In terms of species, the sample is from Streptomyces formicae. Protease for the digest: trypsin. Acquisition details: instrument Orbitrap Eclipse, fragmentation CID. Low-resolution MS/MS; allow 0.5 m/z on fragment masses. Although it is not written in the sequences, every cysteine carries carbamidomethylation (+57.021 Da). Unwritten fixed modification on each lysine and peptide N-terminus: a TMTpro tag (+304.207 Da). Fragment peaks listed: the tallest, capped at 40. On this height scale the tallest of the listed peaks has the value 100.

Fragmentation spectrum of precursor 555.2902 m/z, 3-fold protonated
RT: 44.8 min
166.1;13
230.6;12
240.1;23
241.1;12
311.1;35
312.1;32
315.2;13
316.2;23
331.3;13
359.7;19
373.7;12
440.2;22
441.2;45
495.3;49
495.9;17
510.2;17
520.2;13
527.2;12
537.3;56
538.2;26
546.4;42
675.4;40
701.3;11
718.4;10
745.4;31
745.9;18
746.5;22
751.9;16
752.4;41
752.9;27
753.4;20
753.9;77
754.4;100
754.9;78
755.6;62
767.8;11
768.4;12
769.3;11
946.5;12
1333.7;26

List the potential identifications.
VAAEAAEEEERR
ID confidence: 99%

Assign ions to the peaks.
495.3 = y8^2+ | 546.4 = b3 | 675.4 = b4 | 745.4 = b11^2+ | 1333.7 = b10 | 359.7 = y5^2+ | 331.3 = y2 | 166.1 = y2^2+ | 373.7 = y9^3+ or b5^2+ | 230.6 = y3^2+ | 946.5 = b7 | 701.3 = y5-NH3 | 718.4 = y5

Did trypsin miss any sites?
The sequence shows 1: after R11.

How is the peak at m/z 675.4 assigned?
m/z 675.4 is assigned as b4, that is, the first 4 residues (VAAE), charge 1+.